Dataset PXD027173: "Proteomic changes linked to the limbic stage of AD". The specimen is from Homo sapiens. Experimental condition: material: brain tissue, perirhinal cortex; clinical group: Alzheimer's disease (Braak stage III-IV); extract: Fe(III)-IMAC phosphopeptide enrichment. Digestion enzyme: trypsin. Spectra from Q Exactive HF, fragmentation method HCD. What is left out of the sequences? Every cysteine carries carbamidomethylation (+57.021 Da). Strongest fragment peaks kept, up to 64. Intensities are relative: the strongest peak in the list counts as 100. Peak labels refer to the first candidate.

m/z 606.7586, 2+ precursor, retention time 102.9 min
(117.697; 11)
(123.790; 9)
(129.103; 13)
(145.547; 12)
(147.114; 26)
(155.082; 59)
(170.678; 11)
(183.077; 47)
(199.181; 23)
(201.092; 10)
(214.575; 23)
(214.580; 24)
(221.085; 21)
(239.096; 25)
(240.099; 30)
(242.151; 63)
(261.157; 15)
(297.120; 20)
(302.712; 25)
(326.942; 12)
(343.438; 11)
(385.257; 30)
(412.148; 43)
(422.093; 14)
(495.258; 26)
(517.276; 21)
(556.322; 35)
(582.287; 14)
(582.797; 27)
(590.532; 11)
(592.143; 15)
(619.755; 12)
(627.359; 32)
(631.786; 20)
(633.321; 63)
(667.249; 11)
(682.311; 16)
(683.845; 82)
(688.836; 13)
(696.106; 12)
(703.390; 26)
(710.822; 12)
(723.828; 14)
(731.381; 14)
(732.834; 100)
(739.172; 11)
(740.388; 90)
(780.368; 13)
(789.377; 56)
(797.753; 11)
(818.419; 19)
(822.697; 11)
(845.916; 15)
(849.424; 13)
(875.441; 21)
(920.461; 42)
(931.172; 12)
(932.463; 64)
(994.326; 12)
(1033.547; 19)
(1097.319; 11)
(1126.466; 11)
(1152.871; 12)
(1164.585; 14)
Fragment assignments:
mz,ion
385.257,y3
556.322,y5
703.390,y6
818.419,y7
875.441,y8
932.463,y9
183.077,b2-98
240.099,b3-98
297.120,b4-98
412.148,b5-98
Call: (+42.01)-S(+79.97)AGGDFGNPLR
Posterior probability: 99%
Could also be: n/a
Mods: acetylation on the N-terminus and phosphorylation on S1
Elemental formula: C48H74N15O20P
Theoretical neutral mass: 1211.4972 Da
Precursor mass error: +4.5 ppm
Explained intensity: 21%
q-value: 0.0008
Order not fixed by the main ion series: S1-A2, G7-N8, P9-R11